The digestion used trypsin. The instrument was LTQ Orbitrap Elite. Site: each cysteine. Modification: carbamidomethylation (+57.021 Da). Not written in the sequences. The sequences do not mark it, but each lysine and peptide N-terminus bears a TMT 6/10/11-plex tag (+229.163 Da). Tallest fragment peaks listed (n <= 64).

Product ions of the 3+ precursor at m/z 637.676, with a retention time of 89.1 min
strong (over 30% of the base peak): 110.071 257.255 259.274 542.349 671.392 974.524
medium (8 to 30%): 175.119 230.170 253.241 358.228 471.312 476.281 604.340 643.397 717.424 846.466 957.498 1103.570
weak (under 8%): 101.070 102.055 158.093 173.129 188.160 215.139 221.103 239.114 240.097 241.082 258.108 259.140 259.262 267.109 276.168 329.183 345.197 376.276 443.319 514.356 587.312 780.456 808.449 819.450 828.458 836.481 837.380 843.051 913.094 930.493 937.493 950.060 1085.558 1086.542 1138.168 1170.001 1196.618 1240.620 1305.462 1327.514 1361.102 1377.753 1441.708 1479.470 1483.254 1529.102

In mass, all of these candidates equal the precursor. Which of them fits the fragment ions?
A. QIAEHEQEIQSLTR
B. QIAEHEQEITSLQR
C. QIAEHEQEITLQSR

Option: A; peptide: QIAEHEQEIQSLTR.

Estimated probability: 99%
Explained peaks: 101.070 imm Q | 102.055 imm E | 110.071 imm H | 158.093 y1-NH3 | 175.119 y1 | 215.139 LT internal | 230.170 cleaved tag | 239.114 EH-CO internal | 240.097 EQ-H2O internal | 258.108 EQ internal | 259.140 y2-NH3 | 267.109 EH internal | 276.168 y2 | 329.183 IQS internal | 358.228 b1 | 443.319 a2 | 471.312 b2 | 476.281 y4 | 514.356 a3 | 542.349 b3 | 587.312 y5-NH3 | 604.340 y5 | 643.397 a4 | 671.392 b4 | 717.424 y6 | 780.456 a5 | 808.449 b5 | 828.458 y7-H2O | 846.466 y7 | 937.493 b6 | 957.498 y8-NH3 | 974.524 y8 | 1085.558 y9-H2O | 1086.542 y9-NH3 | 1103.570 y9 | 1240.620 y10